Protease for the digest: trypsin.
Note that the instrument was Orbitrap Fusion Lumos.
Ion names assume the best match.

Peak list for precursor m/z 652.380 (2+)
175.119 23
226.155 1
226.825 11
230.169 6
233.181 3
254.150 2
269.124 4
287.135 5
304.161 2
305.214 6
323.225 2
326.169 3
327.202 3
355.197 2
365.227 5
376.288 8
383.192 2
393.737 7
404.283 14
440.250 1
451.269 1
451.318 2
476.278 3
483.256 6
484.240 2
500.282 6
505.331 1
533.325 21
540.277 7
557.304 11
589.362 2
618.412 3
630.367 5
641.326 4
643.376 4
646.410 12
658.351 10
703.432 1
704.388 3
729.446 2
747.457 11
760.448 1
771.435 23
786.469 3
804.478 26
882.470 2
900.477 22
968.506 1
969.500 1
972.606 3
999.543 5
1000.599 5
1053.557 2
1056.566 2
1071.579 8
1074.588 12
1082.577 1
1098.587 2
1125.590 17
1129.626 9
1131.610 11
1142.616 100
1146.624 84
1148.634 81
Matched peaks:
  175.119 y1
  304.161 y2
  500.282 y4
  557.304 y5
  658.351 y6
  771.435 y7
  900.477 y8
  404.283 b1
  533.325 b2
  646.410 b3
  747.457 b4
  804.478 b5
  1000.599 b7
  287.135 y2-17
  483.256 y4-17
  540.277 y5-17
  641.326 y6-17
  882.470 y8-18
  729.446 b4-18
  786.469 b5-18
  376.288 a1
  505.331 a2
  618.412 a3
  972.606 a7
  643.376 precursor-18^2+
  254.150 int GPV
  326.169 int PVE
  355.197 int TGPV
  383.192 int GPVE
  305.214 intact tag
Assignment: [TMTpro]-VEITGPVER (99%)
Elemental formula: C51[13C]7H99N13[15N]2O18 | Theoretical neutral mass: 1302.7468 Da | Bonds covered: 7 of 8 | Precursor neutral mass: 1302.745 Da